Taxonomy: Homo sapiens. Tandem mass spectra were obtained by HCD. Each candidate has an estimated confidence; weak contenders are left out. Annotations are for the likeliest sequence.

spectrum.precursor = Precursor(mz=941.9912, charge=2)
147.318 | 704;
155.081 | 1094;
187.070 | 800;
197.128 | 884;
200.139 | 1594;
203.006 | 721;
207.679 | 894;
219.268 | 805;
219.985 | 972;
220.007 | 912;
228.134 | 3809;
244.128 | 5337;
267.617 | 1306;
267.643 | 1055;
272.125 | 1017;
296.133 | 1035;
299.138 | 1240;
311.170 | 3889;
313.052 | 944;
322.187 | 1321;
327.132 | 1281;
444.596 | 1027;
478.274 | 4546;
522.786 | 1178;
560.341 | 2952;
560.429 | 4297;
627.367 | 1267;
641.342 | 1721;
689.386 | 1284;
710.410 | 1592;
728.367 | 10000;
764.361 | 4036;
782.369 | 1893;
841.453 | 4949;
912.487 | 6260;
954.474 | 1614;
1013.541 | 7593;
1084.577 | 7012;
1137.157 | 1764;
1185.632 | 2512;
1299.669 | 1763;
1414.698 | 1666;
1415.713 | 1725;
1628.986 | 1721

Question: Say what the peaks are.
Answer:
mz,ion
728.37,y6
1013.54,y9
1084.58,y10
912.49,y8
244.13,ATA internal
841.45,y7
478.27,y4
228.13,IN internal
1185.63,y11
782.37,b7-NH3
1299.67,y12
641.34,y5
1414.70,y13
200.14,IN-CO internal
322.19,y2

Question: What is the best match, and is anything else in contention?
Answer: QLINDNTATALSYGVFR
Conf.: confident

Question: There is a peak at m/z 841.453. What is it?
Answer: The peak at m/z 841.453 belongs to y7, i.e. the last 7 residues (LSYGVFR), charge 1+.

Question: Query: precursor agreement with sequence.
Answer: Computed m/z 941.9865, giving +5.0 ppm error.

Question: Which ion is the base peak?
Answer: m/z 728.367 corresponds to y6, i.e. the last 6 residues (SYGVFR), charge 1+.

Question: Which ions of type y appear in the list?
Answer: y2, y4, y5, y6, y7, y8, y9, y10, y11, y12 and y13.